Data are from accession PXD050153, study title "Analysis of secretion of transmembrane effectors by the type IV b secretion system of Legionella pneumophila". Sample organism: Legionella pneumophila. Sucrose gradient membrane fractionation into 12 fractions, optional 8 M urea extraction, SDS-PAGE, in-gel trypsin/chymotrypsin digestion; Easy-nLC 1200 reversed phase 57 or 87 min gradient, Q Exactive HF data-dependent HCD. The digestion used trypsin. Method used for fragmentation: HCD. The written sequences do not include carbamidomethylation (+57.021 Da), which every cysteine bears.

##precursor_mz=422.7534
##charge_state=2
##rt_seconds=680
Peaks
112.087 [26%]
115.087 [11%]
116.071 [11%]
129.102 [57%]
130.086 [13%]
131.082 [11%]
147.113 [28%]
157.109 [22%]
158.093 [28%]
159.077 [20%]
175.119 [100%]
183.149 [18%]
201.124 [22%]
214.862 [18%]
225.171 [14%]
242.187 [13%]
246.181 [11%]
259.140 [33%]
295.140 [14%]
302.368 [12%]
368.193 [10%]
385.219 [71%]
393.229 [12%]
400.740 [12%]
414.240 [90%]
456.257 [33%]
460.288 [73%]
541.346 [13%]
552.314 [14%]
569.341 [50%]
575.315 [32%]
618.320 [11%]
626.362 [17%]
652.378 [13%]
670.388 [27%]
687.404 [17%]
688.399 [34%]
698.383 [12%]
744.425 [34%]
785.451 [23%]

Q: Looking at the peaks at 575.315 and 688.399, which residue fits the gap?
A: Taking the difference yields 113.084, in agreement with leucine or isoleucine (L/I), residue mass 113.084.

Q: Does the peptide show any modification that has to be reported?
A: No reportable modification.

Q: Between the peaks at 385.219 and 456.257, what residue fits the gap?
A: The residue matching the gap of 71.038 is alanine (A), residue mass 71.037.

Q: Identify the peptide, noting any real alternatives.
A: RIDAITR [secure]

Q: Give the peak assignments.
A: 112.087 immonium R-NH3, 157.109 y1-H2O, 158.093 y1-NH3, 175.119 y1, 259.140 y2-NH3, 368.193 b3-NH3, 385.219 b3, 414.240 p-NH3^2, 456.257 b4, 460.288 y4, 541.346 a5, 552.314 b5-NH3, 569.341 b5, 575.315 y5, 652.378 b6-H2O, 670.388 b6, 688.399 y6

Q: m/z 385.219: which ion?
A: m/z 385.219, ion b3, the first 3 residues (RID), charge 1+.

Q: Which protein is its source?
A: NADH-quinone oxidoreductase (JBJ86_04390, A0AAN5PEI8), residues 698 to 704; it is shared, with other genes numbering 5.

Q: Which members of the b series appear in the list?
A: b3, b4, b5 and b6.